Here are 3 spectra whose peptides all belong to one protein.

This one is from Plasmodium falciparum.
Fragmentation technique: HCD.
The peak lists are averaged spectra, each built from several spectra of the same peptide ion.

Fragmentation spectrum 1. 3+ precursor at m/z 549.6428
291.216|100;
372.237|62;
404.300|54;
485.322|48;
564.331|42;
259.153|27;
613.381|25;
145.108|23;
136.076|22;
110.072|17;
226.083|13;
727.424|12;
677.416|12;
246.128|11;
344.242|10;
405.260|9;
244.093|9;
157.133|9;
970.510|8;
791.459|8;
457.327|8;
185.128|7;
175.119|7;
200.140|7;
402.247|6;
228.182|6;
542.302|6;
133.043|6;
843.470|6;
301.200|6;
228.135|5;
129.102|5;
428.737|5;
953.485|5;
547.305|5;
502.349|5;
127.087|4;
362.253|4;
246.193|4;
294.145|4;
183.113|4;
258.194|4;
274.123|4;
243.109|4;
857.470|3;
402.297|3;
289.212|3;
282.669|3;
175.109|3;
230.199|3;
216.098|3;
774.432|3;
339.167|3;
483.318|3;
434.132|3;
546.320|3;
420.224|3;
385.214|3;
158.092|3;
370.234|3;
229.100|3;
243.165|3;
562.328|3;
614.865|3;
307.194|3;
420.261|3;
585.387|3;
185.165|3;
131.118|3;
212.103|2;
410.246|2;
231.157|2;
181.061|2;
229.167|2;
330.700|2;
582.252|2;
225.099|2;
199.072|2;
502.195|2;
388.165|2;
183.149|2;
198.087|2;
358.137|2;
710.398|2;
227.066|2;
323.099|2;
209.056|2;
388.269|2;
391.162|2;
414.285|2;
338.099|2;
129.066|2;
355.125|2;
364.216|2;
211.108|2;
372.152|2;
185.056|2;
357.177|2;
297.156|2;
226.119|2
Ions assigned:
291.216: y1
404.300: y2
564.331: y3
282.669: y3^2+
677.416: y4
791.459: y5
259.153: b1
372.237: b2
485.322: b3
613.381: b4
727.424: b5
970.510: b7
546.320: y3-H2O
547.305: y3-NH3
330.700: y4-NH3^2+
774.432: y5-NH3
710.398: b5-NH3
953.485: b7-NH3
231.157: a1
344.242: a2
457.327: a3
585.387: a4
200.140: internal NL-CO
216.098: internal NE-CO
226.083: internal NE-H2O
228.135: internal NL
243.109: internal QN
244.093: internal NE
246.128: internal LC[Carbamidomethyl]-CO
274.123: internal LC[Carbamidomethyl]
339.167: internal ENL-H2O
357.177: internal ENL
358.137: internal NEN
372.152: internal QNE
388.165: internal NLC[Carbamidomethyl]
133.043: C(cam) immonium
145.108: tag ion
Ranking:
1) [iTRAQ4plex]-NIIQNENLC[Carbamidomethyl]IK[iTRAQ4plex] | firm, 99%

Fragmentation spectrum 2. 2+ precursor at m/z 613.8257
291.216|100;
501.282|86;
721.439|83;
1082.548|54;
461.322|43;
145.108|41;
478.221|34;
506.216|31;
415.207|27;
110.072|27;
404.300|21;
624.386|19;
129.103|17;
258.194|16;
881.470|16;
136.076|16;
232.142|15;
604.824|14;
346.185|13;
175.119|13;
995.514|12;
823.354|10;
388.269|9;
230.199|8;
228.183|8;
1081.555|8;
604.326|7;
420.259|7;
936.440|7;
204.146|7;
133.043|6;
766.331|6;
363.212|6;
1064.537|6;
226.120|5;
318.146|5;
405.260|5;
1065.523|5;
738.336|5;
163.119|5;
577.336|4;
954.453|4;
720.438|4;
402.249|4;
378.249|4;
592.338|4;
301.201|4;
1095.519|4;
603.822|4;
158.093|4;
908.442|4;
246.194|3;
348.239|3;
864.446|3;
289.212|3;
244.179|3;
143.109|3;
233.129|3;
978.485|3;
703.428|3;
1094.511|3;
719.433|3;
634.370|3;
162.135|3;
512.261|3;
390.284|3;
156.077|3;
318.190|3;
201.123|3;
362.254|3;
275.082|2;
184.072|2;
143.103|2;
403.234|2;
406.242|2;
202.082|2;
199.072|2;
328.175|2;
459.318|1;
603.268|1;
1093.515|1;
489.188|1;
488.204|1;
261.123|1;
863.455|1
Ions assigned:
291.216: y1
404.300: y2
461.322: y3
624.386: y4
721.439: y5
881.470: y6
995.514: y7
232.142: b1
346.185: b2
506.216: b3
603.268: b4
766.331: b5
823.354: b6
936.440: b7
864.446: y6-NH3
978.485: y7-NH3
328.175: b2-H2O
488.204: b3-H2O
489.188: b3-NH3
204.146: a1
318.190: a2
478.221: a3
738.336: a5
908.442: a7
604.824: prec-H2O^2+
233.129: internal PY-CO
261.123: internal PY
275.082: internal NC[Carbamidomethyl]
318.146: internal PYG
133.043: C(cam) immonium
136.076: Y immonium
145.108: tag ion
Ranking:
1) [iTRAQ4plex]-SNC[Carbamidomethyl]PYGLK[iTRAQ4plex] | firm, 99%

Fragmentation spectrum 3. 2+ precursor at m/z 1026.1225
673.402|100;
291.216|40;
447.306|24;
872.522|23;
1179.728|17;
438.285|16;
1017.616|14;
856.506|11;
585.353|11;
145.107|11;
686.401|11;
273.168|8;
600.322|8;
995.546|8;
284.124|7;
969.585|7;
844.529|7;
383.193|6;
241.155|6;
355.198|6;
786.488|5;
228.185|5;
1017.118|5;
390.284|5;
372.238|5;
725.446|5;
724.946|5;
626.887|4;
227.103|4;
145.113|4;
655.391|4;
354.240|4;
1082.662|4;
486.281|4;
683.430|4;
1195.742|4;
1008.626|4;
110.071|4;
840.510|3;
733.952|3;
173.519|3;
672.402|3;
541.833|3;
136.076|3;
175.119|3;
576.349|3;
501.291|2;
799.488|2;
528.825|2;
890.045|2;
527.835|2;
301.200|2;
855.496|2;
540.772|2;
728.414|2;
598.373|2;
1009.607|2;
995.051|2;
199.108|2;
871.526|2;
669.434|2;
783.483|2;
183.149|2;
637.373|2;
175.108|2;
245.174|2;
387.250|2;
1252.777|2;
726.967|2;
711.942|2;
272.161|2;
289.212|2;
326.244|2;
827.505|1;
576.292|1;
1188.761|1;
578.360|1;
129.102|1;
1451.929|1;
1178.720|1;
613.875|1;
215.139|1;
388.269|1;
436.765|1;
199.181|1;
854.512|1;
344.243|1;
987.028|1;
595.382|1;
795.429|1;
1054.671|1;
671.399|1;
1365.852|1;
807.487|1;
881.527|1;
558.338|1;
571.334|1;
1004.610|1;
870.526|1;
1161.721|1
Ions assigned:
291.216: y1
438.285: y2
585.353: y3
686.401: y4
799.488: y5
856.506: y6
1179.728: y9
1451.929: y10
783.483: y11^2+
840.510: y12^2+
890.045: y13^2+
273.168: b1
372.238: b2
486.281: b3
600.322: b4
872.522: b5
1082.662: b7
541.833: b7^2+
1195.742: b8
598.373: b8^2+
626.887: b9^2+
1365.852: b10
683.430: b10^2+
733.952: b11^2+
807.487: b12^2+
1161.721: y9-H2O
881.527: y13-NH3^2+
854.512: b5-H2O
855.496: b5-NH3
1178.720: b8-NH3
724.946: b11-H2O^2+
725.446: b11-NH3^2+
245.174: a1
344.243: a2
844.529: a5
1054.671: a7
1017.118: prec-H2O^2+
1017.616: prec-NH3^2+
215.139: internal LT
272.161: internal GLT
387.250: internal NK[iTRAQ4plex]
501.291: internal NNK[iTRAQ4plex]
595.382: internal PILGLT
145.107: tag ion
Ranking:
1) [iTRAQ4plex]-QVNNK[iTRAQ4plex]PILGLTFFK[iTRAQ4plex] | firm, 99%

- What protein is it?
  Plasmepsin V (PMV, Q8I6Z5).

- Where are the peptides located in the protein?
  SNCPYGLK (158-165), NIIQNENLCIK (426-436), QVNNKPILGLTFFK (485-498).

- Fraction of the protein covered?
  33 of 590 residues, which is 6%.